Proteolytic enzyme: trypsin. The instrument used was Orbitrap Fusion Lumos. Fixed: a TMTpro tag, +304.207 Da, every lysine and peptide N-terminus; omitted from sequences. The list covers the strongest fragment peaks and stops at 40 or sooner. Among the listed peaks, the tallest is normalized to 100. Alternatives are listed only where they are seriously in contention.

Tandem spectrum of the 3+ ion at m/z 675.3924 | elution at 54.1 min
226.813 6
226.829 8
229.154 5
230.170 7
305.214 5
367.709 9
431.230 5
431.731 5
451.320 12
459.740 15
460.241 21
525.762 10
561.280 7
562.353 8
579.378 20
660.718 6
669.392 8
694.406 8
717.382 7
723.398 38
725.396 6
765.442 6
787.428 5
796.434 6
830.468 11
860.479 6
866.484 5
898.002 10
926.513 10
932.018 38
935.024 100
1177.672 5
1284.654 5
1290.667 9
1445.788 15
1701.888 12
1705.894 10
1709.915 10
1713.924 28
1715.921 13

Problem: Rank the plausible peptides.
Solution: SGERLPTLTADQK
How sure: 99%

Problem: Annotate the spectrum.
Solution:
305.214  whole tag
367.709  b4++
451.320  y1+
562.353  y2-NH3+
579.378  y2+
669.392  parent-H2O+++
694.406  y3+
717.382  b4-NH3+
723.398  b11++
765.442  y4+
787.428  b12++
830.468  b5-NH3+
866.484  y5+
1177.672  y8+
1445.788  b11+

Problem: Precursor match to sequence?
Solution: Against the calculated m/z of 675.3926, the error is -0.3 ppm.

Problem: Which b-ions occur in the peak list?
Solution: b4, b11 and b12.

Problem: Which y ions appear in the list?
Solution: y1, y2, y3, y4, y5 and y8.

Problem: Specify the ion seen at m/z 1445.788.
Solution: The peak at m/z 1445.788 is the ion b11+, which here means the first 11 residues (SGERLPTLTAD), charge 1+.